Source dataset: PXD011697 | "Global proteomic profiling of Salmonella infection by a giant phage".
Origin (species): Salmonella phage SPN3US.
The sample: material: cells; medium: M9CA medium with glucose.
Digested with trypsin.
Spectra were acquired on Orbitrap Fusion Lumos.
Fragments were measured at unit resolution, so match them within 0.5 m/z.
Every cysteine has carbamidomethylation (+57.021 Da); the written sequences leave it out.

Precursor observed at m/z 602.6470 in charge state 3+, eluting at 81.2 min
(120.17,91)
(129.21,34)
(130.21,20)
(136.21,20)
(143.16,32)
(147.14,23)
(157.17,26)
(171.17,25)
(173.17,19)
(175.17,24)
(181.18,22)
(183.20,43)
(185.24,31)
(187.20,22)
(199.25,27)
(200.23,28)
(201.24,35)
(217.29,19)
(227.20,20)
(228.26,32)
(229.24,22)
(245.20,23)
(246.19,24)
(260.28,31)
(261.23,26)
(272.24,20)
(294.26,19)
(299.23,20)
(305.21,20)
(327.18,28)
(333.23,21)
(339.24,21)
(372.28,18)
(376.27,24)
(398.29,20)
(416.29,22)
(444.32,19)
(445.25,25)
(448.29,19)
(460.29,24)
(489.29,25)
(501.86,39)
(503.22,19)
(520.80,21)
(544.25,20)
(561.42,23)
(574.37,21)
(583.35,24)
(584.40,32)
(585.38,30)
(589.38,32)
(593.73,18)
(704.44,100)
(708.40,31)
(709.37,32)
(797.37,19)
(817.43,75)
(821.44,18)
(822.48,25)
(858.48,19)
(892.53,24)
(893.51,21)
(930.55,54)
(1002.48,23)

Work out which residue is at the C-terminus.
Lysine (K).

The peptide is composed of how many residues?
Number of residues: 17.

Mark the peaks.
y1 147.14, y2 260.28, y4 460.29, y5 589.38, y6 704.44, y7 817.43, y8 930.55, b3 246.19, b5 416.29, b6 544.25, b14++ 709.37, y1-H2O 129.21, y3-NH3 372.28, b4-H2O 327.18, b5-H2O 398.29, b7-H2O 583.35, b9-H2O 858.48, b16-H2O++ 821.44, imm(F) 120.17

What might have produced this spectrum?
  SGTVAQGFQLLDEAELK (0.99)